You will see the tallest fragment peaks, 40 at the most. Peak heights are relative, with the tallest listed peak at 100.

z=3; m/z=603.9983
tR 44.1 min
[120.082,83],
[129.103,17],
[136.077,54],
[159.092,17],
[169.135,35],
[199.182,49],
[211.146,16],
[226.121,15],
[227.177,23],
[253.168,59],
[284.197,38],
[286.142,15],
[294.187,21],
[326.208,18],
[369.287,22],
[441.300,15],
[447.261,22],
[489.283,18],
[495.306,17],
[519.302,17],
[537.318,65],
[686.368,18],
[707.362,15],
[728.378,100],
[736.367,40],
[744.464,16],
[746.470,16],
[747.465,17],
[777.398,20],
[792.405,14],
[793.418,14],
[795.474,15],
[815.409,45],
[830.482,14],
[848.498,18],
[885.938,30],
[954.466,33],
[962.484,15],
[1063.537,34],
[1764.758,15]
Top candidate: (+42.01)-LRPQPLTFSPSWGGPK
Probability correct: 0.90
Mods: acetylation on the N-terminus | Molecular formula: C85H128N22O22 | Monoisotopic mass: 1808.9574 Da | Bond coverage: 5 of 15 | Precursor neutral mass: 1808.973 Da
Ions assigned:
mz,ion
120.082,immonium F
129.103,y1-H2O
159.092,immonium W
211.146,int. PL
226.121,int. PQ
294.187,b2-H2O
489.283,b8-H2O^2
519.302,b4-H2O
537.318,b4
728.378,y7
747.465,b6
815.409,y8
830.482,b7-H2O
848.498,b7
962.484,y9
1063.537,y10

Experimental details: This sample is of Homo sapiens origin. The digest was prepared with trypsin. Method used for fragmentation: HCD.